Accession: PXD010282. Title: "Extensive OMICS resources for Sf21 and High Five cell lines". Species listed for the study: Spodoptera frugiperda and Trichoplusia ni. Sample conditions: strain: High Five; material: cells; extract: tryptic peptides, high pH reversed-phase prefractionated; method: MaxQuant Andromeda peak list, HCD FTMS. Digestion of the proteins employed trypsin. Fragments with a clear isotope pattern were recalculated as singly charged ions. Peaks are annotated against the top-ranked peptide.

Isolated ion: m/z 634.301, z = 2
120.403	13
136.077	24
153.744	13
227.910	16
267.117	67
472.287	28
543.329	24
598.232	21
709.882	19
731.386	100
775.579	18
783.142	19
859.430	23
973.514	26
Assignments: {"472.29": "y4", "543.33": "y5 +A", "731.39": "y7 +GM", "859.43": "y8 +Q", "267.12": "a2", "136.08": "imm Y"}
Putative IDs: {"MYNQGMAPVTR": "strong"}
PTMs: none; Elemental formula: C53H86N16O16S2; Calculated monoisotopic mass: 1266.5849 Da; Intensity explained: 65%; Bonds covered: 4 of 10; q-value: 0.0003; Measured neutral mass: 1266.587 Da